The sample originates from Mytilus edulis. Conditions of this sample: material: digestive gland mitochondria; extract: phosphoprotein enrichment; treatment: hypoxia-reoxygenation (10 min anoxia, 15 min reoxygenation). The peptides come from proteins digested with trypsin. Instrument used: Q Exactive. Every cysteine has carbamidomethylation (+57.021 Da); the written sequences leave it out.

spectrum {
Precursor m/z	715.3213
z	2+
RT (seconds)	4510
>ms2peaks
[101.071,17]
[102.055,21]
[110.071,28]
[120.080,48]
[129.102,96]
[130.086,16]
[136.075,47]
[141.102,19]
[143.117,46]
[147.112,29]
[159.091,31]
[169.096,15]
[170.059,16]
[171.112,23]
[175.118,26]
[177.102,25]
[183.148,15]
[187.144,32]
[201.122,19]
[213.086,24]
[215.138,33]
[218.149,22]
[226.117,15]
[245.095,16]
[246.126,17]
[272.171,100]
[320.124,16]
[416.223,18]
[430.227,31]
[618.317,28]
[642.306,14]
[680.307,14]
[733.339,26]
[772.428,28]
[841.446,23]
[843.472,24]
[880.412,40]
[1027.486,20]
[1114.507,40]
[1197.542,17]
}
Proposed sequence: APM(ox)SFFDTTPSGR [0.99]
Chemical formula: C62H92N16O21S; Monoisotopic mass: 1428.6344 Da; Error: -4.4 ppm; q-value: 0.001; Source protein: ABC-type glutathione-S-conjugate transporter (MEDL_3617, A0A8S3PYI9); Protein's organism: Mytilus edulis; Observed mass: 1428.628 Da; Order not fixed by the main ion series: A1-P2, P10-G12
Annotation: 120.08 = immonium F, 141.10 = a2, 169.10 = b2, 175.12 = y1, 416.22 = y4, 618.32 = y6, 733.34 = y7, 880.41 = y8, 1027.49 = y9, 1114.51 = y10, 1197.54 = y11-CH4SO